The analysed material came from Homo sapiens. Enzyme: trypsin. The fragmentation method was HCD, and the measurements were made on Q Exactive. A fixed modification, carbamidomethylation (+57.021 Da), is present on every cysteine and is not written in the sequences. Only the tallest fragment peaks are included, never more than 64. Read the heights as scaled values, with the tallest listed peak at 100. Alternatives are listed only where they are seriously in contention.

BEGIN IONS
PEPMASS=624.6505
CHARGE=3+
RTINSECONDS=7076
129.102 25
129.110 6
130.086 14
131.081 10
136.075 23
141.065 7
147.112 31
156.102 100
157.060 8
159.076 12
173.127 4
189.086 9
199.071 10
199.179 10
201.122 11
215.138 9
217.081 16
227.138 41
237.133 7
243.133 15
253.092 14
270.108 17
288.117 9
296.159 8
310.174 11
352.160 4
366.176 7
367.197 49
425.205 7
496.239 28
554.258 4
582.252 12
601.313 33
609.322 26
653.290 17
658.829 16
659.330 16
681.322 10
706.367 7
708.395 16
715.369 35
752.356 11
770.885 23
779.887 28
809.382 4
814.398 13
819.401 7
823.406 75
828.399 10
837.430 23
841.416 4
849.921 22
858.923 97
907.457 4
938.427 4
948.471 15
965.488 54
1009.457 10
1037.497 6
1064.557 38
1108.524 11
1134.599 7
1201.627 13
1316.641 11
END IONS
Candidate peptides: {"(ac)-LASELDHVQEVLEGYK": "probable"}
Modifications: acetylation on the N-terminus; Chemical formula: C83H130N20O29; Theoretical neutral mass: 1870.9313 Da; Mass error: -0.8 ppm; Intensity explained: 87%; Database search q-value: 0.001; Neutral mass: 1870.930 Da; Order not fixed by the main ion series: none
Marked peaks:
y1-H2O+: 129.102
y1-NH3+: 130.086
AS-CO internal: 131.081
imm Y: 136.075
AS-H2O internal: 141.065
y1+: 147.112
b1+: 156.102
AS internal: 159.076
SE-CO internal: 189.086
SE-H2O internal: 199.071
EL-CO internal: 215.138
SE internal: 217.081
b2+: 227.138
HV internal: 237.133
EL internal: 243.133
DH internal: 253.092
ASE-H2O internal: 270.108
ASE internal: 288.117
b3-H2O+: 296.159
y2+: 310.174
DHV internal: 352.160
LDH internal: 366.176
y3+: 367.197
b4-H2O+: 425.205
y4+: 496.239
y10++: 601.313
y5+: 609.322
y11++: 658.829
y11++ 13C: 659.330
y12-H2O++: 706.367
y6+: 708.395
y12++: 715.369
y13-H2O++: 770.885
y13++: 779.887
y14-H2O++: 814.398
y14++: 823.406
y7+: 837.430
y15-H2O++: 849.921
y15++: 858.923
b8+: 907.457
y8-NH3+: 948.471
y8+: 965.488
y9+: 1064.557
y10+: 1201.627
y11+: 1316.641